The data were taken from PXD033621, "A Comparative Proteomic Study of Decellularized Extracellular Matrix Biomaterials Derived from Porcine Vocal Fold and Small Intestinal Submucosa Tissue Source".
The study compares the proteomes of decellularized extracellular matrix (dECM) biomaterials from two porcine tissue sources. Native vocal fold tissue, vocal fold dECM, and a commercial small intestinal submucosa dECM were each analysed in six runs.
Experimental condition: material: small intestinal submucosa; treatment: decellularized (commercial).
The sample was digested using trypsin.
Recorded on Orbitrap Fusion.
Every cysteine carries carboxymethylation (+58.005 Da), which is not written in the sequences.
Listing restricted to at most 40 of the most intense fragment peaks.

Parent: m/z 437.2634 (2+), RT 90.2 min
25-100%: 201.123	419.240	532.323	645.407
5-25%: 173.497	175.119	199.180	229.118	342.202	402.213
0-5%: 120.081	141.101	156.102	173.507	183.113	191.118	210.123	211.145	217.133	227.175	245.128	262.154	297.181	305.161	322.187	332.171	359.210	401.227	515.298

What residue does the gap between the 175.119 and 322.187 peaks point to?
For a gap of 147.068, the match is phenylalanine (F), with residue mass 147.068.

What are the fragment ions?
120.081	F immonium
175.119	y1+
199.180	internal II-CO
201.123	a2+
211.145	internal LP
217.133	internal PF-CO
227.175	internal II
229.118	b2+
245.128	internal PF
305.161	y2-NH3+
322.187	y2+
342.202	b3+
401.227	y3-H2O+
402.213	y3-NH3+
419.240	y3+
515.298	y4-NH3+
532.323	y4+
645.407	y5+

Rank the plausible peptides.
DIILPFR (good, 95%)

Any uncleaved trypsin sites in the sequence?
No site was missed.

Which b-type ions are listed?
b2 and b3.

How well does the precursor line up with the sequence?
The expected m/z is 437.2633, making the error +0.3 ppm.

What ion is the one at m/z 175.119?
The peak at m/z 175.119 comes from y1+, that is, the last residue (R), charge 1+.